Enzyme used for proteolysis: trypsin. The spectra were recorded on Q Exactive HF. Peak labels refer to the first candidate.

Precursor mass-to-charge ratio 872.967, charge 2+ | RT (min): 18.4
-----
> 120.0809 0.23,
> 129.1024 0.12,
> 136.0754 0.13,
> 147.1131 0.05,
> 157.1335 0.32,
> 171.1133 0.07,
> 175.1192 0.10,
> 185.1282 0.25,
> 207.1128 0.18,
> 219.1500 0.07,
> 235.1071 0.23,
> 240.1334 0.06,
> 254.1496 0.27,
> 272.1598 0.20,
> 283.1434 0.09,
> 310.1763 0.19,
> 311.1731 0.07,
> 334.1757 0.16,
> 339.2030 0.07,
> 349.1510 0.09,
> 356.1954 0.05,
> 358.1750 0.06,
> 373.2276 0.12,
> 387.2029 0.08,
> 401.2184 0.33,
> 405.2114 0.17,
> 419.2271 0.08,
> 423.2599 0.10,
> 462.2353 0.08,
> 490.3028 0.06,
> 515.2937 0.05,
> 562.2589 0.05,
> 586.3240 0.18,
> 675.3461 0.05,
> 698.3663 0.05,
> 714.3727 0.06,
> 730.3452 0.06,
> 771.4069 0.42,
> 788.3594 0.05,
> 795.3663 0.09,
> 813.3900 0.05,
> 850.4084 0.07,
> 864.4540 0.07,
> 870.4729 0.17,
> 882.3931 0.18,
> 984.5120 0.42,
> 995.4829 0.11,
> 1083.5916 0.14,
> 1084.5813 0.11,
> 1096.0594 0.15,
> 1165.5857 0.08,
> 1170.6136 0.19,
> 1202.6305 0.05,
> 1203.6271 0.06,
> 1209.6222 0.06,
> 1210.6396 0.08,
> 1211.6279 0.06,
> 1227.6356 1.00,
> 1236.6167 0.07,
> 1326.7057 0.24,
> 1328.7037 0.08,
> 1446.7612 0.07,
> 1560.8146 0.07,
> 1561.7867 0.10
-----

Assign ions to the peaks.
- imm. F, 120.0809
- y1-18, 129.1024
- imm. Y, 136.0754
- y1, 147.1131
- a2, 157.1335
- b2, 185.1282
- internal SF-28, 207.1128
- internal SF, 235.1071
- b3-18, 254.1496
- b3, 272.1598
- y2, 310.1763
- internal SFV, 334.1757
- internal GQY, 349.1510
- internal GSVN, 358.1750
- b4-18, 401.2184
- internal QYI, 405.2114
- b4, 419.2271
- y3, 423.2599
- internal GQYI, 462.2353
- y4, 586.3240
- y6, 771.4069
- prec-17^2, 864.4540
- y7, 870.4729
- y8, 984.5120
- y9, 1083.5916
- y10, 1170.6136
- y11-18, 1209.6222
- y11, 1227.6356
- y12, 1326.7057
- y14, 1560.8146

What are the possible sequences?
AISFVGSVNVGQYIYK 0.99